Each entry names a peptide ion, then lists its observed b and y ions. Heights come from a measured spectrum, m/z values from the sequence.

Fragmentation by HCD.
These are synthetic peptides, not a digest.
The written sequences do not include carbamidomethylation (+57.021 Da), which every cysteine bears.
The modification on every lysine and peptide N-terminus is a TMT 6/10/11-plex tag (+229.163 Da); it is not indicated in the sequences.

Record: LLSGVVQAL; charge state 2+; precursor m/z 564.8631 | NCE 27
132.102	9	y1
203.139	27	y2
331.198	11	y3
430.266	3	y4
456.338	3	b2
543.370	2	b3
600.392	13	b4
699.460	100	b5
798.529	57	b6
926.587	28	b7
997.624	3	b8

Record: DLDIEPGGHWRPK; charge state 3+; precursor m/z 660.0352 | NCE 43
345.197	42	b1
376.276	18	y1
408.258	3	y4^2+
458.281	13	b2
473.328	67	y2
476.788	3	y5^2+
505.298	2	y6^2+
533.809	1	y7^2+
573.308	100	b3
582.335	39	y8^2+
629.430	3	y3
646.857	3	y9^2+
675.338	4	b10^2+
686.392	20	b4
703.399	7	y10^2+
753.389	1	b11^2+
760.912	2	y11^2+
815.435	35	b5
817.454	3	y12^2+
912.488	7	b6
952.568	2	y5
969.509	4	b7
1026.531	9	b8
1066.611	3	y7
1163.664	22	y8
1292.706	4	y9
1405.790	2	y10

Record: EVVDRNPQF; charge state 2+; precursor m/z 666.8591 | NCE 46
166.086	5	y1
294.145	7	y2
359.213	92	b1
391.198	25	y3
414.742	22	b5^2+
458.281	100	b2
471.764	5	b6^2+
505.241	2	y4
520.290	2	b7^2+
557.350	52	b3
584.320	5	b8^2+
661.342	36	y5
672.377	96	b4
776.369	5	y6
828.478	10	b5
875.437	6	y7
974.505	11	y8